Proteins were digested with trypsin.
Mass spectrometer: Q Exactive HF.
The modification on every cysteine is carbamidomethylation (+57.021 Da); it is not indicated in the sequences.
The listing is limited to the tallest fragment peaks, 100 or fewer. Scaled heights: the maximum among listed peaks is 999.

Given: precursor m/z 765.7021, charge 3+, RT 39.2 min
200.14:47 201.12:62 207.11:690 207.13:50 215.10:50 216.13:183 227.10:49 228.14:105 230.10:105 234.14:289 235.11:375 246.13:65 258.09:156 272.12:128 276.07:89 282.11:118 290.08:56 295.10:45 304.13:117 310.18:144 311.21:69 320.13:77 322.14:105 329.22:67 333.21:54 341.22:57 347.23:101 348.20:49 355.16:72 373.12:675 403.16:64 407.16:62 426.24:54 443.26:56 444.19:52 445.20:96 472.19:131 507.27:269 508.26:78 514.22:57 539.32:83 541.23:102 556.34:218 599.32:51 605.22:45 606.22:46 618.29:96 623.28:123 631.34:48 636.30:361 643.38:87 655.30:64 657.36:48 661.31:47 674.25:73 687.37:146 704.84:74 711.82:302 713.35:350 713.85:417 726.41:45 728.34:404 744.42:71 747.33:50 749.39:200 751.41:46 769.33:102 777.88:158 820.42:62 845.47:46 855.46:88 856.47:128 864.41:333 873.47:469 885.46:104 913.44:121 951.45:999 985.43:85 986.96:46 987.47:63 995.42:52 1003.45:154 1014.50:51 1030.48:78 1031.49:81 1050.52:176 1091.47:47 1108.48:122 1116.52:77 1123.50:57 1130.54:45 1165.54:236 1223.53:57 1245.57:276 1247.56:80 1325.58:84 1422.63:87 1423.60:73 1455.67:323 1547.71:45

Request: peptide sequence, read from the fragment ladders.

The precursor ion (m/z 765.7021, charge 3+) has a neutral mass of 2294.084 Da.

y ladder from the C-terminus, baseline water + proton = 19.018:
y2 234.14: +215.12 = a gap, perhaps K + S
y3 347.23: +113.09 = L/I
y4 507.27: +160.04 = C(+57.02)
y5 636.30: +129.03 = E
y6 749.39: +113.09 = L/I
y7 864.41: +115.02 = D
y8 951.45: +87.04 = S
y9 1050.52: +99.07 = V
y10 1165.54: +115.02 = D
y11 1325.58: +160.04 = C(+57.02)
y12 1422.63: +97.05 = P
From the final y ion to the whole peptide (MH+): 872.46 = an unassigned stretch

Start at 1.007 (a proton) and follow the b series from the N-terminus:
b2 216.13: +215.12 = a gap, perhaps K + S
b3 329.22: +113.09 = L/I
b4 443.26: +114.04 = N
b5 556.34: +113.08 = L/I
b6 643.38: +87.04 = S
b7 744.42: +101.04 = T
b8 873.47: +129.05 = E
b? 1245.57: +372.10 = an unassigned stretch

Partial sequence: (215.12 Da)LNLSTEPCDVSDLECL(215.12 Da). L stands for leucine or isoleucine, which have the same mass.

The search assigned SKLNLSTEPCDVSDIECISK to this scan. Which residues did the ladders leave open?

215.12 Da is SK, whose residues add up to 215.127.
215.12 Da is SK, whose residues add up to 215.127.
Its calculated mass is 2294.077 Da, and the precursor gives 2294.084.

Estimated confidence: 99%
What each peak is: b2 = 216.13, y2 = 234.14, b3-H2O = 311.21, b3 = 329.22, internal-LNL = 341.22, y3 = 347.23, internal-PCD = 373.12, internal-IEC = 403.16, b4-NH3 = 426.24, b4 = 443.26, internal-SDIE = 445.20, internal-PCDV = 472.19, y4 = 507.27, b5-NH3 = 539.32, b5 = 556.34, y5-H2O = 618.29, y5 = 636.30, b6 = 643.38, internal-PCDVSD = 674.25, y12^2 = 711.82, b7-H2O = 726.41, b7 = 744.42, y6 = 749.39, a8 = 845.47, b8-H2O = 855.46, y7 = 864.41, b8 = 873.47, y8 = 951.45, y9 = 1050.52, y10 = 1165.54, b11 = 1245.57, y11 = 1325.58, y12 = 1422.63